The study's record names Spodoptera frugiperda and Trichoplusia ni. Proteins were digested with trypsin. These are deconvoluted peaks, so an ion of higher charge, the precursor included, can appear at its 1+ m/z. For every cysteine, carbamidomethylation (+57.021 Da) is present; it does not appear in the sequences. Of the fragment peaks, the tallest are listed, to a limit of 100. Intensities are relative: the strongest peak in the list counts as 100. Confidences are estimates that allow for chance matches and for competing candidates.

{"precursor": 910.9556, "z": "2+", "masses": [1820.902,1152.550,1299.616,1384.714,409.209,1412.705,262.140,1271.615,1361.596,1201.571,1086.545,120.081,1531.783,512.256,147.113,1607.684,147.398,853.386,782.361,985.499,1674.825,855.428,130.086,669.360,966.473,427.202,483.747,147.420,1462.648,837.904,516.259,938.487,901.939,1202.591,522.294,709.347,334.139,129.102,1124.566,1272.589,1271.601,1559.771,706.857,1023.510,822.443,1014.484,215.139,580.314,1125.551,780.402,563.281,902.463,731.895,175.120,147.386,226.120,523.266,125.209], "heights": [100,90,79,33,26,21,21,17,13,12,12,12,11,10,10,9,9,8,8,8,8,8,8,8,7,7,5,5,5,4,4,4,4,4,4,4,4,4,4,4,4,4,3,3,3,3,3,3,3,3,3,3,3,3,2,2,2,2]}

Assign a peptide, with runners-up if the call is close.
LMDRHEALGEFIFDK - almost certain

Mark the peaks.
precursor = 1820.902, b_10 = 1152.550, b_11 = 1299.616, a_12 = 1384.714, y_3 = 409.209, b_12 = 1412.705, y_2 = 262.140, immonium F = 120.081, a_13 = 1531.783, b_9^2+ = 512.256, y_1 = 147.113, b_6 = 782.361, y_7 = 855.428, y_1-17 = 130.086, y_5 = 669.360, b_8 = 966.473, b_7^2+ = 427.202, b_8^2+ = 483.747, b_14^2+ = 837.904, b_4 = 516.259, a_8 = 938.487, precursor-18^2+ = 901.939, y_4 = 522.294, internal GEF = 334.139, y_1-18 = 129.102, b_13 = 1559.771, b_12^2+ = 706.857, b_9 = 1023.510, b_13^2+ = 780.402

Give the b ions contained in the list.
b4, b6, b7, b8, b9, b10, b11, b12, b13 and b14.

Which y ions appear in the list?
y1, y2, y3, y4, y5 and y7.